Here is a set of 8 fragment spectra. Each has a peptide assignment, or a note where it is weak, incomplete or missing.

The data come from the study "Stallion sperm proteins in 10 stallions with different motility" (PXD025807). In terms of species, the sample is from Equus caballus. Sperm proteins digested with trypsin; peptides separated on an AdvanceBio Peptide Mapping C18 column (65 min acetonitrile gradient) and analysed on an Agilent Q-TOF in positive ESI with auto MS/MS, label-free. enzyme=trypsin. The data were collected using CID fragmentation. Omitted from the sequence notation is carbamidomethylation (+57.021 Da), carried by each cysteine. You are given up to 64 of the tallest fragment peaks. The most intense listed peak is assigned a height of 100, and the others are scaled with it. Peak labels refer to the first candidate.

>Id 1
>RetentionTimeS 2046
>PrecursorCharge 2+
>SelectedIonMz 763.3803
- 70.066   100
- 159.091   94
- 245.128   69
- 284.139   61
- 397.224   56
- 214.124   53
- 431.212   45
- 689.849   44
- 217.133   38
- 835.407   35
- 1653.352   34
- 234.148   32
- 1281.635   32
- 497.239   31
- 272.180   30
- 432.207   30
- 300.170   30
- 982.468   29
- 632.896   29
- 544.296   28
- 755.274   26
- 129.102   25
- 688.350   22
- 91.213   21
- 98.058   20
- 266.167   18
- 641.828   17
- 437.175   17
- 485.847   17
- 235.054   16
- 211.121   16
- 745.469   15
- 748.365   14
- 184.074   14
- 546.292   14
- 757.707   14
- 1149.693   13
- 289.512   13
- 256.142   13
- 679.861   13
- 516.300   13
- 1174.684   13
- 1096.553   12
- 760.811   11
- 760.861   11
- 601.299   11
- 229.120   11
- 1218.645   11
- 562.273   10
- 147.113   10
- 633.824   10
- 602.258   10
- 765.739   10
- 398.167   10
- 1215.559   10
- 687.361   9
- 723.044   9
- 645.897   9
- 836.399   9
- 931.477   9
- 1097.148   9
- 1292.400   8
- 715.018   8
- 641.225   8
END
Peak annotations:
147.113  y1+
234.148  y2+
601.299  y5+
748.365  y6+
835.407  y7+
1281.635  y10+
689.849  y11++
245.128  b2+
431.212  b3+
544.296  b4+
982.468  b8+
129.102  y1-H2O+
217.133  a2+
516.300  a4+
397.224  internal PWL
70.066  imm P
159.091  imm W
Top hit: FPWLFSFGYFSK
Estimated confidence: firm
Molecular formula: C81H100N14O16 | Calculated monoisotopic mass: 1524.7442 Da | Precursor error: +1.2 ppm | Explained intensity: 46% | Cleavages seen: 10 of 11

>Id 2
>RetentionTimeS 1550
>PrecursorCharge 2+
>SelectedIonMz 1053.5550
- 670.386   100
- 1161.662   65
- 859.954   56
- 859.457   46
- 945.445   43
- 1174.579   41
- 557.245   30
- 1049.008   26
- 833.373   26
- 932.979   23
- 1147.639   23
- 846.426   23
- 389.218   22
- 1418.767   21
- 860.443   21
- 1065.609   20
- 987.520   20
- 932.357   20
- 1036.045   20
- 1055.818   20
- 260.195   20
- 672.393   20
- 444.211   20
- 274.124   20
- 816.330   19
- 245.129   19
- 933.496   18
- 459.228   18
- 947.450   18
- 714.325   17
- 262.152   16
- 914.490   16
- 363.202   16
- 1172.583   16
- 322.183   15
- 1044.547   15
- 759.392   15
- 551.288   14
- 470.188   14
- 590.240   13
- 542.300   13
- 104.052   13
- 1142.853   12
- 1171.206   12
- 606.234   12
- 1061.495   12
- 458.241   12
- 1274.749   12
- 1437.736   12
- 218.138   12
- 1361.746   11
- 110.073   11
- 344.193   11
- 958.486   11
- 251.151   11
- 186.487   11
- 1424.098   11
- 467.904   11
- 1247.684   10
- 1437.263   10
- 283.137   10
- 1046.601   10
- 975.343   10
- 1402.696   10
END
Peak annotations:
262.152  y2+
363.202  y3+
670.386  y6+
1161.662  y11+
1274.749  y12+
859.457  y16++
932.979  y17++
389.218  b3+
945.445  b8+
245.129  y2-NH3+
1046.601  y10-H2O+
1044.547  parent-H2O++
859.954  y16++ isotope
Top hit: IQFPGECLPPPSLPPITSR
Estimated confidence: good
Molecular formula: C96H152N24O27S | Calculated monoisotopic mass: 2105.0979 Da | Precursor error: -1.2 ppm | Explained intensity: 35% | Cleavages seen: 7 of 18

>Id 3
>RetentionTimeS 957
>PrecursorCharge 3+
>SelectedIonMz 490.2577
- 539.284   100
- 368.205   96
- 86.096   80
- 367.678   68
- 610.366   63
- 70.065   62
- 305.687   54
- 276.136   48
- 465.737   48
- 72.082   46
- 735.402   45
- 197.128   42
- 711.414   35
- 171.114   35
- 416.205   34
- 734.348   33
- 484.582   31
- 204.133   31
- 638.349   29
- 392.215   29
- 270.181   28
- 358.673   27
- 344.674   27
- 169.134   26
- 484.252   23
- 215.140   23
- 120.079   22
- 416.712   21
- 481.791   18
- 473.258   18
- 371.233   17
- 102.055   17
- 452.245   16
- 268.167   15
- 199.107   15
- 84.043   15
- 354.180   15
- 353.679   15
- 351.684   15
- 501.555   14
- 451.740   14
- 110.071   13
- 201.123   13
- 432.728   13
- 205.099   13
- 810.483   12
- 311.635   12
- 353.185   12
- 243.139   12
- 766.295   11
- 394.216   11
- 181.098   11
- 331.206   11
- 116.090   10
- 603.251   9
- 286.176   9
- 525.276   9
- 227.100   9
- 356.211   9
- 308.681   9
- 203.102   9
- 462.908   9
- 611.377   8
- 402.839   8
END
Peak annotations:
734.348  y7+
367.678  y7++
416.205  y8++
199.107  b2+
353.185  b4+
638.349  b7+
735.402  b8+
102.055  y1-H2O+
358.673  y7-H2O++
181.098  b2-H2O+
171.114  a2+
484.252  parent-H2O+++
484.582  parent-NH3+++
268.167  internal GPL
286.176  internal LTA
70.065  imm P
86.096  imm L/I
Top hit: TPGPLTAPGWGASRT
Estimated confidence: good
Molecular formula: C65H101N19O20 | Calculated monoisotopic mass: 1467.7470 Da | Precursor error: +2.9 ppm | Explained intensity: 33% | Cleavages seen: 4 of 14

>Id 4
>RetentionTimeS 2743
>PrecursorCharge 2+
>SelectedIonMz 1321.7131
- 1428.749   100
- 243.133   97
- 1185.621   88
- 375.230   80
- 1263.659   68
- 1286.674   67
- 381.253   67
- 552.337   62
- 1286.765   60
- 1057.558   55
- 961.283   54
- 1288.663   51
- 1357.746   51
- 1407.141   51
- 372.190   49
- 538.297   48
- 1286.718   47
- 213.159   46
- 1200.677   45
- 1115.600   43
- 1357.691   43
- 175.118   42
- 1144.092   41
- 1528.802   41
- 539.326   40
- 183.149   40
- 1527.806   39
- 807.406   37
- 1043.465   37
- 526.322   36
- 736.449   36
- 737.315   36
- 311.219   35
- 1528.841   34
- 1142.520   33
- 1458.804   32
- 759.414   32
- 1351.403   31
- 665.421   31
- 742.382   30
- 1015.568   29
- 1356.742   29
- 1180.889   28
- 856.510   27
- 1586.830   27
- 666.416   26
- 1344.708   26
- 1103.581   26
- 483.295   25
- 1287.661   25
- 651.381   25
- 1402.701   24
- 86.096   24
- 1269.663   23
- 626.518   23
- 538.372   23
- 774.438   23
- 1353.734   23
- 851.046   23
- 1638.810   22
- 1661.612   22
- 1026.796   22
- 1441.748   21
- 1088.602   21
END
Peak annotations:
175.118  y1+
375.230  y3+
538.297  y4+
651.381  y5+
1057.558  y9+
1185.621  y11+
1286.674  y12+
1357.691  y13+
1428.749  y14+
1527.806  y15+
1144.092  y22++
1200.677  y23++
243.133  b2+
665.421  b6+
736.449  b7+
1115.600  b10+
1356.742  b13+
1269.663  y12-NH3+
86.096  imm L/I
1528.802  y15+ isotope
Top hit: ELIPLVAFMTVAATGATSFALYSLR
Estimated confidence: firm
Molecular formula: C123H196N28O34S | Calculated monoisotopic mass: 2641.4189 Da | Precursor error: -2.8 ppm | Explained intensity: 39% | Cleavages seen: 14 of 24

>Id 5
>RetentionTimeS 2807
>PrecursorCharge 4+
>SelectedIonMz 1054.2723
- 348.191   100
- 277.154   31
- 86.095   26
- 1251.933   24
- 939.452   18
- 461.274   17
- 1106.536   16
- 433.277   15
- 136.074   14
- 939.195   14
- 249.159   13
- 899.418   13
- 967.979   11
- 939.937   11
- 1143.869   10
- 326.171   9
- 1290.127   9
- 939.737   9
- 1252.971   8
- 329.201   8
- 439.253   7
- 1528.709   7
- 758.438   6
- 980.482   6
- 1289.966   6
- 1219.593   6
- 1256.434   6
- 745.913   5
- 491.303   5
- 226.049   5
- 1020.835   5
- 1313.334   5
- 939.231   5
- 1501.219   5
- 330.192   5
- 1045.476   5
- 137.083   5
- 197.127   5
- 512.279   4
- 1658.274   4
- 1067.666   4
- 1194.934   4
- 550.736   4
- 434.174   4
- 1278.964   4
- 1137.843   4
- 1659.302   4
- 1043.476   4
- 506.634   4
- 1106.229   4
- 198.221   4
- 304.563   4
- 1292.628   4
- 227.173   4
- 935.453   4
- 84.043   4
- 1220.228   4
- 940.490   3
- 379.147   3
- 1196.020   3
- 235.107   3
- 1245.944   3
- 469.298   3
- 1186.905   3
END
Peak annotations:
758.438  y7+
1528.709  y27++
1658.274  y29++
1219.593  y32+++
1251.933  y33+++
1313.334  y35+++
277.154  b2+
348.191  b3+
461.274  b4+
249.159  a2+
197.127  internal PV
235.107  internal YA
326.171  internal PVE
439.253  internal IPVE
84.043  imm E-H2O
86.095  imm L/I
136.074  imm Y
Top hit: IYAIPVEIMQGTGEELFDHIVSCISDFLDYMGIKGPR
Estimated confidence: tentative

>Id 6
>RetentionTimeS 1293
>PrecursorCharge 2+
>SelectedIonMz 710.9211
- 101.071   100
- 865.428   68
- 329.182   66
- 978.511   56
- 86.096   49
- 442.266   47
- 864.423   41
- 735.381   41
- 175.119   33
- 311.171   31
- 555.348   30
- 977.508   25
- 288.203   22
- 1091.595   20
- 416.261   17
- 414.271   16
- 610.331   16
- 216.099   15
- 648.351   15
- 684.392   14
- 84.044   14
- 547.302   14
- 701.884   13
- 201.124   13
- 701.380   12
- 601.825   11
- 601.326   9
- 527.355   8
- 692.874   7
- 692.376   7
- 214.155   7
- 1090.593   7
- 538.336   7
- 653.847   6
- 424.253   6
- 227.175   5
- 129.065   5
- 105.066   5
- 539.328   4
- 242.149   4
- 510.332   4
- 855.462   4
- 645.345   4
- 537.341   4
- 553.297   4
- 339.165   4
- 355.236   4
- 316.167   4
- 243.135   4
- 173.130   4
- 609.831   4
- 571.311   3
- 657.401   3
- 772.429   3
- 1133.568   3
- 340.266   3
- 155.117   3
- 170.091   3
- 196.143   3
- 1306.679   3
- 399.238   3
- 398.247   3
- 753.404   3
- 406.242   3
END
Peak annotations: none
Top hit: unassigned
Some peaks fit a peptide that may have been co-isolated: LSQLLESTMQIR, 2+, precursor 709.89. Ions: y1+ 175.119, b2+ 201.124, y2+ 288.203, b3+ 329.182, y3+ 416.261, b4+ 442.266, y4+ 547.302, b5+ 555.348, y5+ 648.351, b6+ 684.392, y6+ 735.381, y7+ 864.423, y8+ 977.508, y9+ 1090.593

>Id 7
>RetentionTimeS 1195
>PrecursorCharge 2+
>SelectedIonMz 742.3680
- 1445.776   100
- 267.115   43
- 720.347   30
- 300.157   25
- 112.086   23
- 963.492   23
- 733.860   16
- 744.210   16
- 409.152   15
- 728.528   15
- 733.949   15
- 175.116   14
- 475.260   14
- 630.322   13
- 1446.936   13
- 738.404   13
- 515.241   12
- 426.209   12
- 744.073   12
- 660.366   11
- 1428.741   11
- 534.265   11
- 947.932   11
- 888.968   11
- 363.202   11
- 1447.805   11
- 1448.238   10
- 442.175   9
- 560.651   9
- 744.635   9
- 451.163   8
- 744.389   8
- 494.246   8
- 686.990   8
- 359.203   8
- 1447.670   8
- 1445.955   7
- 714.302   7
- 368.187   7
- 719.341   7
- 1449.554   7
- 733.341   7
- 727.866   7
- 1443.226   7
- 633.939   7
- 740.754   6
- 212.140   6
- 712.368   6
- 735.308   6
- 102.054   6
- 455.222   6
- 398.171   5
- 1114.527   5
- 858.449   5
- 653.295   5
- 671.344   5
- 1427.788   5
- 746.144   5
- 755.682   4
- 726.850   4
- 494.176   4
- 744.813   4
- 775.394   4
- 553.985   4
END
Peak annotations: none
Top hit: unassigned

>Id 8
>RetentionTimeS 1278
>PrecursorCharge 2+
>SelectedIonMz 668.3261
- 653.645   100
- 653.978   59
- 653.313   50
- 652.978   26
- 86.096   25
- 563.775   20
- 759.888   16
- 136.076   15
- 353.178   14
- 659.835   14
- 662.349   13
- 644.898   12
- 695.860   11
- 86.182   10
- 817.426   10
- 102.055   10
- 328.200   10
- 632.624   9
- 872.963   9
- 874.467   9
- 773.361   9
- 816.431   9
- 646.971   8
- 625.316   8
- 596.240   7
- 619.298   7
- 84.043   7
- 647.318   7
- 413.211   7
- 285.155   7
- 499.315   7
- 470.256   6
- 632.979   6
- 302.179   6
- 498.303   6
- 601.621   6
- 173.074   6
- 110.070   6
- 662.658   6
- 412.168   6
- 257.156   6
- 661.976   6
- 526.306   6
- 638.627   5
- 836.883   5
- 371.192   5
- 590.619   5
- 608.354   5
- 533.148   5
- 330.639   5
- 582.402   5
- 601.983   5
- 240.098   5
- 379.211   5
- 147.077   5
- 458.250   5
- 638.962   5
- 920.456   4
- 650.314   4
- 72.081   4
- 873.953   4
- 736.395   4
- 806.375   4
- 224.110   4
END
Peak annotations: none
Top hit: no reliable match